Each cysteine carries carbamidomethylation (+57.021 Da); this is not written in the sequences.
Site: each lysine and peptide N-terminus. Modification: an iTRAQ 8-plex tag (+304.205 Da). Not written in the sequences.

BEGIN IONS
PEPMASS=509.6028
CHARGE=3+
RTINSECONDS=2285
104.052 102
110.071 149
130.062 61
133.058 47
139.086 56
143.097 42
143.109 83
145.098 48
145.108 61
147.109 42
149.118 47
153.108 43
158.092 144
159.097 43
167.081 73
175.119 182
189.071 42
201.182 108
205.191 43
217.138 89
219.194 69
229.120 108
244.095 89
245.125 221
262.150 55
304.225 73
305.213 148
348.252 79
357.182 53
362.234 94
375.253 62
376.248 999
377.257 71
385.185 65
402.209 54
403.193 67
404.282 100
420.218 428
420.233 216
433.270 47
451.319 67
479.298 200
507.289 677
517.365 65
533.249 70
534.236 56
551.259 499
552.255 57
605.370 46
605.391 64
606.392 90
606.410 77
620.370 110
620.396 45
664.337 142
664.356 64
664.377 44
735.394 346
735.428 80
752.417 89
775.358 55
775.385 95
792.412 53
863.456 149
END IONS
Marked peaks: 175.119 (y1) | 262.150 (y2) | 420.218 (y4) | 551.259 (y5) | 664.337 (y6) | 792.412 (y7) | 376.248 (b1) | 507.289 (b2) | 620.370 (b3) | 735.394 (b4) | 863.456 (b5) | 158.092 (y1-NH3) | 245.125 (y2-NH3) | 402.209 (y4-H2O) | 403.193 (y4-NH3) | 533.249 (y5-H2O) | 534.236 (y5-NH3) | 775.385 (y7-NH3) | 348.252 (a1) | 479.298 (a2) | 104.052 (immonium M) | 305.213 (intact tag) | 159.097 (y1-NH3 iso1)
Call: AMLDQLMGTSR
Posterior probability: 99%
Modifications: only the fixed ones | Formula: C56[13C]7H111N18[15N]O20S2 | Mass error: -2.2 ppm | Explained intensity: 63% | Source protein: RNA-binding protein Luc7-like (FMC1-LUC7L2, A0ABI7ZGJ2) | Protein's organism: Felis catus

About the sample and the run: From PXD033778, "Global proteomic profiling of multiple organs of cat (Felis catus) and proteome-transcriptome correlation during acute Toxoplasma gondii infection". This sample is of Felis catus origin. Experimental condition: time: 7 days post-infection. Enzyme used for proteolysis: trypsin. Mass spectrometer used: TripleTOF 5600.